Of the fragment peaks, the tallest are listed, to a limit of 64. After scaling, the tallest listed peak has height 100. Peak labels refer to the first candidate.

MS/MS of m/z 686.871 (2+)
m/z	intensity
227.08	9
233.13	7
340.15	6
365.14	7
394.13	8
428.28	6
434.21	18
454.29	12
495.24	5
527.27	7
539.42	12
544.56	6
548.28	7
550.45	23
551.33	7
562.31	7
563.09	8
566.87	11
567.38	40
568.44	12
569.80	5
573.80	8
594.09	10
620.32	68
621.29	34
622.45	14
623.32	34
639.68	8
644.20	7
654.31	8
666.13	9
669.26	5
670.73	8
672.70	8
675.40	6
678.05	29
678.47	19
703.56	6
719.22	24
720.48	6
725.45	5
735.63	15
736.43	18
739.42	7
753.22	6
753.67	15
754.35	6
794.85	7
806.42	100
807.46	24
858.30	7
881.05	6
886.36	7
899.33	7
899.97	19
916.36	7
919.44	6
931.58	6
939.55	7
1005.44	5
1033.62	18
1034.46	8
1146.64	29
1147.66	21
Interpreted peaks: y4 (434.21), y5 (563.09), y6 (620.32), y7 (719.22), y8 (806.42), y9 (919.44), y10 (1033.62), y11 (1146.64), y11^2 (573.80), b2 (227.08), b3 (340.15), b4 (454.29), b5 (567.38), b6 (654.31), b7 (753.67), b9 (939.55), b5-17 (550.45), b7-18 (735.63), b7-17 (736.43), a5 (539.42), parent-18^2 (678.05), b5-17+i (551.33), b5+i (568.44), y6+i (621.29), y8+i (807.46), y10+i (1034.46), y11+i (1147.66)
Proposed peptide: LILNISVGESGDR
ID confidence: confident
Modified residues: none
Monoisotopic mass: 1371.7358 Da
Intensity explained: 65%
Protein: 50S ribosomal protein L5, chloroplastic (AB1Y20_003633, A0AB34J736)
Protein's organism: Prymnesium parvum

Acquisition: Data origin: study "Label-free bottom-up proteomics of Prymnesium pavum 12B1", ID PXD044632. The biological material was derived from Prymnesium parvum. Experimental condition: strain: 12B1; material: lyophilized cell pellet; extract: tryptic peptides (urea/SDS lysate). The digestion used trypsin. Acquisition details: instrument Orbitrap Fusion, fragmentation CID. Expect fragment mass errors of up to 0.5 m/z.